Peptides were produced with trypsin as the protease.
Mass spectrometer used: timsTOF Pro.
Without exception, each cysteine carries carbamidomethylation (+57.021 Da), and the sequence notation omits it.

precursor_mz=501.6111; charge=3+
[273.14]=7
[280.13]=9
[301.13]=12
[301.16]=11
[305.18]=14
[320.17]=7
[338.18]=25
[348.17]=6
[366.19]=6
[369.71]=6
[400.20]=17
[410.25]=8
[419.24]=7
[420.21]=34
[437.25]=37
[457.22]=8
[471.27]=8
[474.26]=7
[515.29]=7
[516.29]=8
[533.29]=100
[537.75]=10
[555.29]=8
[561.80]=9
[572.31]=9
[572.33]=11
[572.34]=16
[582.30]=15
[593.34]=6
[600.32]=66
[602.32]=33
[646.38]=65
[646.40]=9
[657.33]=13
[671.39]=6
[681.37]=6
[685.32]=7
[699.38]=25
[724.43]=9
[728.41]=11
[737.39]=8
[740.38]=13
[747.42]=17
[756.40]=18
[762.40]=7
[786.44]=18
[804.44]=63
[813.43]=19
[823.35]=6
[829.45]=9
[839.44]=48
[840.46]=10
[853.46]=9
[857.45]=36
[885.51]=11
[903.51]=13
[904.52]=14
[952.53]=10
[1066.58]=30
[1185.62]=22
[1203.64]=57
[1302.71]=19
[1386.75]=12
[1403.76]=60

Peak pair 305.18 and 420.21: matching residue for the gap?
The residue mass of aspartate (D) is 115.03, which matches the gap of 115.03.

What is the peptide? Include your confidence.
VTVHYVGTLLDGTK (prob. 0.99)

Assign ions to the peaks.
305.18 = y3 +GTK | 420.21 = y4 +D | 533.29 = y5 +L | 646.38 = y6 +L | 747.42 = y7 +T | 804.44 = y8 +G | 903.51 = y9 +V | 1066.58 = y10 +Y | 1203.64 = y11 +H | 602.32 = y11²⁺ | 1302.71 = y12 +V | 1403.76 = y13 +T | 437.25 = b4 | 600.32 = b5 +Y | 699.38 = b6 +V | 756.40 = b7 +G | 857.45 = b8 +T | 786.44 = y8-H2O | 885.51 = y9-H2O | 1185.62 = y11-H2O | 1386.75 = y13-NH3 | 419.24 = b4-H2O | 582.30 = b5-H2O | 681.37 = b6-H2O | 369.71 = b7-H2O²⁺ | 839.44 = b8-H2O | 952.53 = b9-H2O | 671.39 = a6 | 728.41 = a7 | 273.14 = int. HY-CO | 301.13 = int. HY | 320.17 = int. TVH-H2O | 338.18 = int. TVH | 400.20 = int. VHY | 457.22 = int. HYVG | 904.52 = y9 M+1

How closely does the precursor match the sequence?
Against the calculated m/z of 501.6120, the error is -1.7 ppm.

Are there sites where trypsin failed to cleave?
It has none.